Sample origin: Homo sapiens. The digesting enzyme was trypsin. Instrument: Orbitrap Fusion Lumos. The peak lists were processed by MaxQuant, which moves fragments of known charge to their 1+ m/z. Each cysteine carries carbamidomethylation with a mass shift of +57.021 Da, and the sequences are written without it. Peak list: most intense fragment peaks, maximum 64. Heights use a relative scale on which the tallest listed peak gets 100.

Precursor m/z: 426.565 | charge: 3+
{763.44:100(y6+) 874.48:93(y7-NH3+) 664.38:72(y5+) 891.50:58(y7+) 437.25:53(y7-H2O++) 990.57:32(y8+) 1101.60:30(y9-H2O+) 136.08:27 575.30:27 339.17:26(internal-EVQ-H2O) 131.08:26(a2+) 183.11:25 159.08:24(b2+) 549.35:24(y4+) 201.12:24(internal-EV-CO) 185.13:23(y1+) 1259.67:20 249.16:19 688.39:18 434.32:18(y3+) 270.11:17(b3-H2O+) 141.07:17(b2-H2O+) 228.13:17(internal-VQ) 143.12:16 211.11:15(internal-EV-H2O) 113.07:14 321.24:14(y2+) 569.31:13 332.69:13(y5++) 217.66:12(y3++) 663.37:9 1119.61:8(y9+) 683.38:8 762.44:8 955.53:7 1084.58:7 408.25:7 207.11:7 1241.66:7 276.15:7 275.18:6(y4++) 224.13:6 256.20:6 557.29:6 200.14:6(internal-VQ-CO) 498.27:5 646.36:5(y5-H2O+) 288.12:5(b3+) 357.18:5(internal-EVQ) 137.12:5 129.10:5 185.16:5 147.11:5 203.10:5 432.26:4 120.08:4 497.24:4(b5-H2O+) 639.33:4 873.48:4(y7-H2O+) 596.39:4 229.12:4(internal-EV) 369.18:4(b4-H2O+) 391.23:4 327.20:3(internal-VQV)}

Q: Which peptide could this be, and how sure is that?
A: GTEVQVDDIK(+8.01)R(+10.01)
Match confidence: very high, 99%

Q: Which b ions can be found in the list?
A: b2 and b3.

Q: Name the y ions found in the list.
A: y1, y2, y3, y4, y5, y6, y7, y8 and y9.